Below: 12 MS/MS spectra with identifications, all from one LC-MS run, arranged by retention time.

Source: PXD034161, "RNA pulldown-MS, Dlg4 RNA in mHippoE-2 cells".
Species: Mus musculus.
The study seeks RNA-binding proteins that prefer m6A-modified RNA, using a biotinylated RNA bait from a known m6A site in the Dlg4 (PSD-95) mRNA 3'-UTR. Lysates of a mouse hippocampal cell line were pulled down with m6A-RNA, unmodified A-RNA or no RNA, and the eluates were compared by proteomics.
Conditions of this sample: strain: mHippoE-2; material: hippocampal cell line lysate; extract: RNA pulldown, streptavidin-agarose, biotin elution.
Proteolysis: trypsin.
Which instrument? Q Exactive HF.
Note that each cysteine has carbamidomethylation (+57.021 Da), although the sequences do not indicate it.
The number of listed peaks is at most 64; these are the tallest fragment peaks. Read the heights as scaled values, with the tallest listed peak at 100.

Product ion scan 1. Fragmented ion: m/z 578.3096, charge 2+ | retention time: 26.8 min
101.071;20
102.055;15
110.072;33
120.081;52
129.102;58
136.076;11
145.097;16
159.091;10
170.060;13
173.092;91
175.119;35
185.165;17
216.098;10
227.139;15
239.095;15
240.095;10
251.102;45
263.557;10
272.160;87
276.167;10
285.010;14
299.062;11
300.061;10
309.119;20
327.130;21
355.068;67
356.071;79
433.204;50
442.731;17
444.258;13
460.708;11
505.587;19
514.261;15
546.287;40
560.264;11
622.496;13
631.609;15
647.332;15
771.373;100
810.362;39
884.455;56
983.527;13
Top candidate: TAVLGGTASGHGK, probability 0.90
Theoretical neutral mass: 1154.6044 Da
Intensity explained: 39%
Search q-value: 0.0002
Protein match: Axin-1 (Axin1, O35625)
Peak identities:
101.071;20 ?
102.055;15 ?
110.072;33 imm H
120.081;52 ?
129.102;58 y1-H2O+
136.076;11 ?
145.097;16 a2+
159.091;10 ?
170.060;13 ?
173.092;91 b2+
175.119;35 ?
185.165;17 ?
216.098;10 internal GGT
227.139;15 ?
239.095;15 ?
240.095;10 ?
251.102;45 ?
263.557;10 ?
272.160;87 b3+
276.167;10 ?
285.010;14 ?
299.062;11 ?
300.061;10 ?
309.119;20 ?
327.130;21 ?
355.068;67 ?
356.071;79 ?
433.204;50 ?
442.731;17 y10++
444.258;13 ?
460.708;11 ?
505.587;19 ?
514.261;15 ?
546.287;40 ?
560.264;11 ?
622.496;13 ?
631.609;15 ?
647.332;15 ?
771.373;100 y9+
810.362;39 ?
884.455;56 y10+
983.527;13 y11+

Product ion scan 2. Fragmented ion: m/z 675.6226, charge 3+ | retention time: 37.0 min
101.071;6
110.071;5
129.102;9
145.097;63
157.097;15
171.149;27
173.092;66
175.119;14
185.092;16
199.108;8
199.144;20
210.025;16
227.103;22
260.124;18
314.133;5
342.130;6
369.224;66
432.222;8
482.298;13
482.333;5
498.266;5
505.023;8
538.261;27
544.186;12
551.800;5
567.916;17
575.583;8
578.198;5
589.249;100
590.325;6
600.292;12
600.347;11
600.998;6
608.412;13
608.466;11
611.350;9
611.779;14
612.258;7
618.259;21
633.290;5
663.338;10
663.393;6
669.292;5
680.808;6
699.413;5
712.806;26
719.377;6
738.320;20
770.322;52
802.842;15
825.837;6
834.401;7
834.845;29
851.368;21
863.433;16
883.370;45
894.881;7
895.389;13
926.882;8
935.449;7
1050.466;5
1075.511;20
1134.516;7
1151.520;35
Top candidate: TASPEDSDM[+15.9949]PDHDLEPPR, probability 0.99
Theoretical neutral mass: 2023.8429 Da
Intensity explained: 73%
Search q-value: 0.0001
Protein match: E3 ubiquitin-protein ligase UBR5 (Ubr5, Q80TP3)
Peak identities:
101.071;6 ?
110.071;5 imm H
129.102;9 ?
145.097;63 a2+
157.097;15 internal SP-CO
171.149;27 ?
173.092;66 b2+
175.119;14 y1+
185.092;16 internal SP
199.108;8 internal PE-CO
199.144;20 ?
210.025;16 ?
227.103;22 internal PE
260.124;18 b3+
314.133;5 internal SPE
342.130;6 internal PED
369.224;66 y3+
432.222;8 y7++
482.298;13 ?
482.333;5 ?
498.266;5 y4+
505.023;8 ?
538.261;27 y9++
544.186;12 internal PEDSD
551.800;5 ?
567.916;17 ?
575.583;8 ?
578.198;5 ?
589.249;100 y15+++
590.325;6 ?
600.292;12 ?
600.347;11 ?
600.998;6 ?
608.412;13 ?
608.466;11 ?
611.350;9 y5+
611.779;14 y10++
612.258;7 ?
618.259;21 y16+++
633.290;5 ?
663.338;10 ?
663.393;6 ?
669.292;5 y11++
680.808;6 y12-CH4SO++
699.413;5 ?
712.806;26 y12++
719.377;6 ?
738.320;20 y13-CH4SO++
770.322;52 y13++
802.842;15 y14-CH4SO++
825.837;6 y14-H2O++
834.401;7 ?
834.845;29 y14++
851.368;21 y15-CH4SO++
863.433;16 y7+
883.370;45 y15++
894.881;7 y16-CH4SO++
895.389;13 y16-CH4SO++ M+1
926.882;8 y16++
935.449;7 ?
1050.466;5 ?
1075.511;20 y9+
1134.516;7 ?
1151.520;35 ?

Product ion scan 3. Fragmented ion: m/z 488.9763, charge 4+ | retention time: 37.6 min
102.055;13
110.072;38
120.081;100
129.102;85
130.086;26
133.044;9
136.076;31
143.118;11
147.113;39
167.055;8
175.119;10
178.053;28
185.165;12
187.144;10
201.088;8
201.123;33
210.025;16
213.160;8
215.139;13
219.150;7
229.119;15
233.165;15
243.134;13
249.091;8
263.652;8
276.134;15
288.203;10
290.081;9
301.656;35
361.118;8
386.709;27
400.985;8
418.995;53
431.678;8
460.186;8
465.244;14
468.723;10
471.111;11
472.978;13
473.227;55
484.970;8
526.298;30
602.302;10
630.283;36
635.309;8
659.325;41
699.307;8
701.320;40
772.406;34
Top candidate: M[+15.9949]ESTEKCEAVIGHFNGK, probability 0.90
Theoretical neutral mass: 1951.8768 Da
Intensity explained: 48%
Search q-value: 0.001
Protein match: RNA-binding motif, single-stranded-interacting protein 1 (Rbms1, Q91W59)
Peak identities:
102.055;13 imm E
110.072;38 imm H
120.081;100 imm F
129.102;85 y1-H2O+
130.086;26 y1-NH3+
133.044;9 imm C(cam)
136.076;31 ?
143.118;11 ?
147.113;39 y1+
167.055;8 ?
175.119;10 ?
178.053;28 ?
185.165;12 ?
187.144;10 ?
201.088;8 ?
201.123;33 ?
210.025;16 ?
213.160;8 ?
215.139;13 ?
219.150;7 ?
229.119;15 ?
233.165;15 ?
243.134;13 ?
249.091;8 a2+
263.652;8 ?
276.134;15 ?
288.203;10 ?
290.081;9 ?
301.656;35 y5++
361.118;8 internal CEA
386.709;27 y7++
400.985;8 ?
418.995;53 ?
431.678;8 ?
460.186;8 internal CEAV
465.244;14 y4+
468.723;10 ?
471.111;11 ?
472.978;13 parent-CH4SO++++
473.227;55 ?
484.970;8 ?
526.298;30 ?
602.302;10 y5+
630.283;36 ?
635.309;8 ?
659.325;41 y6+
699.307;8 ?
701.320;40 ?
772.406;34 y7+

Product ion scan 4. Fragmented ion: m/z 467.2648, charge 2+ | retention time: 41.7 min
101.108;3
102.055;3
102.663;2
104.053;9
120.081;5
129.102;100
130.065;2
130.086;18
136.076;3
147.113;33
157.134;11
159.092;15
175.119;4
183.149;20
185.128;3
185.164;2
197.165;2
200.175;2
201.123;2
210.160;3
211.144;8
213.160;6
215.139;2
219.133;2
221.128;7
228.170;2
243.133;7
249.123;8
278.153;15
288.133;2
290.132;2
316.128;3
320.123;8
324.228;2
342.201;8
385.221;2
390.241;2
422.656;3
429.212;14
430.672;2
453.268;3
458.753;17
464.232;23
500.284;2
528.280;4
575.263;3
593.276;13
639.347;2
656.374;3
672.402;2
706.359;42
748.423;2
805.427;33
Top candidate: KVIEWMK, probability 0.99
Theoretical neutral mass: 932.5154 Da
Intensity explained: 81%
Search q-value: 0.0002
Protein match: 3'-5' exoribonuclease 1 (Eri1, Q7TMF2)
Peak identities:
101.108;3 a1+
102.055;3 imm E
102.663;2 ?
104.053;9 imm M
120.081;5 ?
129.102;100 y1-H2O+
130.065;2 ?
130.086;18 y1-NH3+
136.076;3 ?
147.113;33 y1+
157.134;11 ?
159.092;15 imm W
175.119;4 ?
183.149;20 ?
185.128;3 ?
185.164;2 internal VI-CO
197.165;2 ?
200.175;2 a2+
201.123;2 ?
210.160;3 b2-H2O+
211.144;8 b2-NH3+
213.160;6 internal VI
215.139;2 internal IE-CO
219.133;2 ?
221.128;7 ?
228.170;2 b2+
243.133;7 internal IE
249.123;8 ?
278.153;15 y2+
288.133;2 y4-H2O++
290.132;2 ?
316.128;3 internal EW
320.123;8 ?
324.228;2 b3-NH3+
342.201;8 internal VIE
385.221;2 ?
390.241;2 ?
422.656;3 ?
429.212;14 internal IEW
430.672;2 ?
453.268;3 b4-NH3+
458.753;17 parent-NH3++
464.232;23 y3+
500.284;2 ?
528.280;4 internal VIEW
575.263;3 y4-H2O+
593.276;13 y4+
639.347;2 b5-NH3+
656.374;3 b5+
672.402;2 ?
706.359;42 y5+
748.423;2 ?
805.427;33 y6+

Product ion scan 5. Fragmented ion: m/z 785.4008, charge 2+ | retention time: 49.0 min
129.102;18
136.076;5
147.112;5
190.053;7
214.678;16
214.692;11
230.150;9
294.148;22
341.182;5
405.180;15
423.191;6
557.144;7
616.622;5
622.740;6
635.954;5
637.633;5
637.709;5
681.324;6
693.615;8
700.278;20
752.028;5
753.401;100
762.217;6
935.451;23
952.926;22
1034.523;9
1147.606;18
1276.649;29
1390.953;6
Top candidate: RLGFATSSDVIEM[+15.9949]K, probability 0.90
Theoretical neutral mass: 1568.7868 Da
Intensity explained: 62%
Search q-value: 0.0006
Peak identities:
129.102;18 y1-H2O+
136.076;5 ?
147.112;5 y1+
190.053;7 ?
214.678;16 ?
214.692;11 ?
230.150;9 y2-CH4SO+
294.148;22 y2+
341.182;5 ?
405.180;15 y3-H2O+
423.191;6 y3+
557.144;7 ?
616.622;5 ?
622.740;6 ?
635.954;5 ?
637.633;5 ?
637.709;5 ?
681.324;6 ?
693.615;8 ?
700.278;20 ?
752.028;5 ?
753.401;100 parent-CH4SO++
762.217;6 ?
935.451;23 b9+
952.926;22 ?
1034.523;9 b10+
1147.606;18 b11+
1276.649;29 b12+
1390.953;6 ?

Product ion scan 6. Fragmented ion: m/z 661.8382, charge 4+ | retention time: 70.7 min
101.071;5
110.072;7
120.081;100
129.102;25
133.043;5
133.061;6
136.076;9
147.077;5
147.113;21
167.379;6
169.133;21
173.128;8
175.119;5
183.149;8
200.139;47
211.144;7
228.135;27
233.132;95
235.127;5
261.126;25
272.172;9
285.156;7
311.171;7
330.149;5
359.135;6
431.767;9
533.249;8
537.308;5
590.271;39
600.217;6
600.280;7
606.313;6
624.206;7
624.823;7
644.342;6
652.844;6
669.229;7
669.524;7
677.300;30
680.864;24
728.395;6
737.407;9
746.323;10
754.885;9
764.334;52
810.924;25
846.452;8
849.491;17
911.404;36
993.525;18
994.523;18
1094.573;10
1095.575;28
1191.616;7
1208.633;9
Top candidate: M[+15.9949]LPLTEENKHVAQLLFSSGTCPR, probability 0.90
Theoretical neutral mass: 2643.3149 Da
Intensity explained: 52%
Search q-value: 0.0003
Protein match: tRNA pseudouridine synthase Pus10 (Pus10, Q9D3U0)
Peak identities:
101.071;5 imm Q
110.072;7 imm H
120.081;100 imm F
129.102;25 ?
133.043;5 imm C(cam)
133.061;6 ?
136.076;9 ?
147.077;5 ?
147.113;21 ?
167.379;6 ?
169.133;21 ?
173.128;8 ?
175.119;5 y1+
183.149;8 internal LP-CO
200.139;47 ?
211.144;7 internal LP
228.135;27 ?
233.132;95 a2+
235.127;5 ?
261.126;25 b2+
272.172;9 y2+
285.156;7 ?
311.171;7 ?
330.149;5 y6-H2O++
359.135;6 ?
431.767;9 ?
533.249;8 y4+
537.308;5 ?
590.271;39 y5+
600.217;6 ?
600.280;7 ?
606.313;6 ?
624.206;7 ?
624.823;7 ?
644.342;6 ?
652.844;6 ?
669.229;7 ?
669.524;7 ?
677.300;30 y6+
680.864;24 ?
728.395;6 ?
737.407;9 ?
746.323;10 y7-H2O+
754.885;9 ?
764.334;52 y7+
810.924;25 b14++
846.452;8 ?
849.491;17 ?
911.404;36 y8+
993.525;18 ?
994.523;18 ?
1094.573;10 ?
1095.575;28 ?
1191.616;7 ?
1208.633;9 ?

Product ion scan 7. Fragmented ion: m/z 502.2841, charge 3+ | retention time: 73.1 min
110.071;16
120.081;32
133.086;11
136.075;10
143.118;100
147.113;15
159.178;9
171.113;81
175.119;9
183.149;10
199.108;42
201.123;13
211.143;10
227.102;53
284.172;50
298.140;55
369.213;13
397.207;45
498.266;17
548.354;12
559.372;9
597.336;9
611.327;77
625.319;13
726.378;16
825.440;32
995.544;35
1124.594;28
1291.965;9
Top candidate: AVIPEAVVEVVDHK, probability 0.99
Theoretical neutral mass: 1503.8297 Da
Intensity explained: 85%
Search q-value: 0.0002
Protein match: Protein arginine N-methyltransferase 3 (Prmt3, Q922H1)
Peak identities:
110.071;16 imm H
120.081;32 ?
133.086;11 ?
136.075;10 ?
143.118;100 a2+
147.113;15 y1+
159.178;9 ?
171.113;81 b2+
175.119;9 ?
183.149;10 internal IP-CO
199.108;42 internal PE-CO
201.123;13 ?
211.143;10 internal IP
227.102;53 internal PE
284.172;50 y2+
298.140;55 internal PEA
369.213;13 ?
397.207;45 internal PEAV
498.266;17 y4+
548.354;12 ?
559.372;9 ?
597.336;9 y5+
611.327;77 y11++
625.319;13 internal PEAVVE
726.378;16 y6+
825.440;32 y7+
995.544;35 y9+
1124.594;28 y10+
1291.965;9 ?

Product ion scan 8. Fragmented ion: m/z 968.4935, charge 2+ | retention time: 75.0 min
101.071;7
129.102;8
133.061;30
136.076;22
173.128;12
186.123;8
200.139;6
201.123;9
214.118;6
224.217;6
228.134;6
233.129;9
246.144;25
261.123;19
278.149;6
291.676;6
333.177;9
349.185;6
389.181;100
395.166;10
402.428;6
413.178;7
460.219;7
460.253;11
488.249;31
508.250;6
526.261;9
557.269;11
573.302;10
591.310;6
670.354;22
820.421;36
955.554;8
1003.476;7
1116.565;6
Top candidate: YPQAPIVMGYTSVGPEVK, probability 0.90
Theoretical neutral mass: 1934.9812 Da
Intensity explained: 42%
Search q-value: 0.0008
Protein match: Aldehyde oxidase 1 (Aox1, O54754)
Peak identities:
101.071;7 imm Q
129.102;8 y1-H2O+
133.061;30 ?
136.076;22 imm Y
173.128;12 ?
186.123;8 ?
200.139;6 ?
201.123;9 ?
214.118;6 ?
224.217;6 ?
228.134;6 ?
233.129;9 a2+
246.144;25 ?
261.123;19 b2+
278.149;6 ?
291.676;6 ?
333.177;9 ?
349.185;6 ?
389.181;100 b3+
395.166;10 ?
402.428;6 ?
413.178;7 ?
460.219;7 b4+
460.253;11 ?
488.249;31 ?
508.250;6 ?
526.261;9 ?
557.269;11 b5+
573.302;10 ?
591.310;6 ?
670.354;22 b6+
820.421;36 ?
955.554;8 ?
1003.476;7 ?
1116.565;6 ?

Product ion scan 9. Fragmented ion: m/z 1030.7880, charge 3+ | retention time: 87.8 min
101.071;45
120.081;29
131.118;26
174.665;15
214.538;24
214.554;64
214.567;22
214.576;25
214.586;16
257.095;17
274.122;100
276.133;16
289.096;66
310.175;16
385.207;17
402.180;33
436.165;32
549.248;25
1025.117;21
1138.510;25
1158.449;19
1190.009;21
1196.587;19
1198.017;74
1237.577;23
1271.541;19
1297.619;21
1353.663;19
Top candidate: ICQFFPSFCM[+15.9949]LDYQVDYDNHALYK, probability 0.90
Theoretical neutral mass: 3089.3398 Da
Intensity explained: 62%
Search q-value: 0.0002
Protein match: rRNA N(6)-adenosine-methyltransferase ZCCHC4 (Zcchc4, Q8BKW4)
Peak identities:
101.071;45 imm Q
120.081;29 imm F
131.118;26 ?
174.665;15 ?
214.538;24 ?
214.554;64 ?
214.567;22 ?
214.576;25 ?
214.586;16 ?
257.095;17 ?
274.122;100 b2+
276.133;16 internal QF
289.096;66 internal CQ
310.175;16 y2+
385.207;17 ?
402.180;33 b3+
436.165;32 internal CQF
549.248;25 b4+
1025.117;21 parent-NH3+++
1138.510;25 y9+
1158.449;19 ?
1190.009;21 ?
1196.587;19 ?
1198.017;74 y19++
1237.577;23 y10+
1271.541;19 y20++
1297.619;21 ?
1353.663;19 ?

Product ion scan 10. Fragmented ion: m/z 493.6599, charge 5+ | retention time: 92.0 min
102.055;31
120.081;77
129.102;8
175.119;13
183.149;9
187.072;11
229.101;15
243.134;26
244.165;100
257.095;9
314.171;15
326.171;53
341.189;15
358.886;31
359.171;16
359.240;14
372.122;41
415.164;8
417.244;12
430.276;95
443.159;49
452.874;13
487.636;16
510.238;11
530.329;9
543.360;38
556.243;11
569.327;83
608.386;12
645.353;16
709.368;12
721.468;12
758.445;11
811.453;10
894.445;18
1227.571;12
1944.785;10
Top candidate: IREYFGQFGEIEAIELPIDPK, probability 0.90
Theoretical neutral mass: 2463.2686 Da
Intensity explained: 44%
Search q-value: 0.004
Protein match: Heterogeneous nuclear ribonucleoprotein A/B (Hnrnpab, Q99020)
Peak identities:
102.055;31 imm E
120.081;77 imm F
129.102;8 y1-H2O+
175.119;13 ?
183.149;9 ?
187.072;11 ?
229.101;15 ?
243.134;26 ?
244.165;100 y2+
257.095;9 ?
314.171;15 internal IEA
326.171;53 internal PID
341.189;15 ?
358.886;31 ?
359.171;16 ?
359.240;14 ?
372.122;41 ?
415.164;8 ?
417.244;12 ?
430.276;95 ?
443.159;49 ?
452.874;13 ?
487.636;16 ?
510.238;11 ?
530.329;9 ?
543.360;38 ?
556.243;11 ?
569.327;83 y5+
608.386;12 ?
645.353;16 ?
709.368;12 b5+
721.468;12 ?
758.445;11 ?
811.453;10 y7+
894.445;18 b7+
1227.571;12 b10+
1944.785;10 ?

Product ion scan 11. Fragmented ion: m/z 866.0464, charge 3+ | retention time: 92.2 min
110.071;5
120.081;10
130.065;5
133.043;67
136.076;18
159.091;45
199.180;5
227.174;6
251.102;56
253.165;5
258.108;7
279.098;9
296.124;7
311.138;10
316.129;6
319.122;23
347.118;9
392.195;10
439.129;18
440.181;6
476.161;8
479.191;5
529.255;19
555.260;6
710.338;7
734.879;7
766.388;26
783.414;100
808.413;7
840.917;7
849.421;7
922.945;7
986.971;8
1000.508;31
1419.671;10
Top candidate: DYCWEYFLSSNTLQM[+15.9949]LHNMK, probability 0.90
Theoretical neutral mass: 2595.1233 Da
Intensity explained: 50%
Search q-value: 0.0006
Protein match: ATP-dependent DNA/RNA helicase DHX36 (Dhx36, Q8VHK9)
Peak identities:
110.071;5 imm H
120.081;10 imm F
130.065;5 ?
133.043;67 imm C(cam)
136.076;18 imm Y
159.091;45 imm W
199.180;5 ?
227.174;6 ?
251.102;56 a2+
253.165;5 ?
258.108;7 ?
279.098;9 b2+
296.124;7 ?
311.138;10 ?
316.129;6 ?
319.122;23 ?
347.118;9 ?
392.195;10 y3+
439.129;18 b3+
440.181;6 internal EYF
476.161;8 internal CWE
479.191;5 internal WEY
529.255;19 y4+
555.260;6 ?
710.338;7 y12++
734.879;7 ?
766.388;26 ?
783.414;100 ?
808.413;7 ?
840.917;7 ?
849.421;7 ?
922.945;7 ?
986.971;8 ?
1000.508;31 ?
1419.671;10 y12+

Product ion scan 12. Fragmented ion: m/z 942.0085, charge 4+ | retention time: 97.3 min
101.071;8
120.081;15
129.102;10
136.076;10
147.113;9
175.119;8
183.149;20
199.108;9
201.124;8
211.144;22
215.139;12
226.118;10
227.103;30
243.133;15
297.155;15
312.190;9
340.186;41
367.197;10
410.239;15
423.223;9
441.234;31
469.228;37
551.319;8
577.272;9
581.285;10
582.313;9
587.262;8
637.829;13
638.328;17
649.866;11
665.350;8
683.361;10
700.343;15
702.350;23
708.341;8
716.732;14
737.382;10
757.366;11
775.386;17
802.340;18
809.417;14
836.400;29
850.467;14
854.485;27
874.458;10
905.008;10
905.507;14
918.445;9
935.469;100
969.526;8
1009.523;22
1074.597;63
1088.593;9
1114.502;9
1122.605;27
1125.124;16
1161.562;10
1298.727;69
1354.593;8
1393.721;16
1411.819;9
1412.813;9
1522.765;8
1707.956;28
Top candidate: ANQGHSLQVPELELTPLETPQALPLTLVHGTFWK, probability 0.99
Theoretical neutral mass: 3763.9937 Da
Intensity explained: 79%
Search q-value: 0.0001
Protein match: tRNA 2'-phosphotransferase 1 (Trpt1, Q8K3A2)
Peak identities:
101.071;8 imm Q
120.081;15 imm F
129.102;10 y1-H2O+
136.076;10 ?
147.113;9 y1+
175.119;8 ?
183.149;20 internal PL-CO
199.108;9 internal TP
201.124;8 internal SL
211.144;22 internal PL
215.139;12 internal LT
226.118;10 internal PQ
227.103;30 internal PE
243.133;15 internal EL
297.155;15 internal PQA
312.190;9 internal LTP
340.186;41 internal PEL
367.197;10 ?
410.239;15 internal PQAL
423.223;9 ?
441.234;31 internal ELTP
469.228;37 internal PELE
551.319;8 ?
577.272;9 ?
581.285;10 b11++
582.313;9 internal PELEL
587.262;8 ?
637.829;13 b12++
638.328;17 y5+
649.866;11 y11++
665.350;8 ?
683.361;10 internal PELELT
700.343;15 ?
702.350;23 b13++
708.341;8 b7+
716.732;14 y19+++
737.382;10 ?
757.366;11 ?
775.386;17 y6+
802.340;18 ?
809.417;14 b15++
836.400;29 b8+
850.467;14 ?
854.485;27 y15++
874.458;10 y7+
905.008;10 y16++
905.507;14 y16++ M+1
918.445;9 b9-NH3+
935.469;100 b9+
969.526;8 y17++
1009.523;22 ?
1074.597;63 y19++
1088.593;9 y9+
1114.502;9 ?
1122.605;27 ?
1125.124;16 y20++
1161.562;10 b11+
1298.727;69 y11+
1354.593;8 ?
1393.721;16 ?
1411.819;9 y12+
1412.813;9 y12+ M+1
1522.765;8 ?
1707.956;28 y15+